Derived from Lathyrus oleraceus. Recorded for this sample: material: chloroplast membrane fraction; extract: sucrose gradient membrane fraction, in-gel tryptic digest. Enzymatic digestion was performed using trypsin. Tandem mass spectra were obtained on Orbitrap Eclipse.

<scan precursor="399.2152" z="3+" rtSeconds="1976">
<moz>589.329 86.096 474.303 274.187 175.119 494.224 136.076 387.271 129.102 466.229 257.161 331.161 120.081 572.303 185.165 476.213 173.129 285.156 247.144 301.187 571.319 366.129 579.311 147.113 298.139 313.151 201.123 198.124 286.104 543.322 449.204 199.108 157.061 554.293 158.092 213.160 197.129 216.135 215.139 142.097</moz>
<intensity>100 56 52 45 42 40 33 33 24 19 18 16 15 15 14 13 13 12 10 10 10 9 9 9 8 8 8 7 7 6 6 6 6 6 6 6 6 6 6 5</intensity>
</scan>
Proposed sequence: KSDYIN[Deamidated]SIVR (confidence 99%)
PTMs: deamidation on N6
Precursor mass error: -0.6 ppm
Intensity explained: 80%
Cleavages seen: 8 of 9
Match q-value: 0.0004
Species: Pisum sativum
Peak identities:
immonium L/I: 86.096
immonium Y: 136.076
y1-NH3: 158.092
internal-SI-CO: 173.129
y1: 175.119
internal-IV-CO: 185.165
b2-H2O: 198.124
b2-NH3: 199.108
internal-SI: 201.123
internal-IV: 213.160
b2: 216.135
y2-NH3: 257.161
y2: 274.187
b3-H2O: 313.151
b3: 331.161
internal-SDY: 366.129
y3: 387.271
a4: 466.229
y4: 474.303
b4-H2O: 476.213
b4: 494.224
y5-H2O: 571.319
y5-NH3: 572.303
y5: 589.329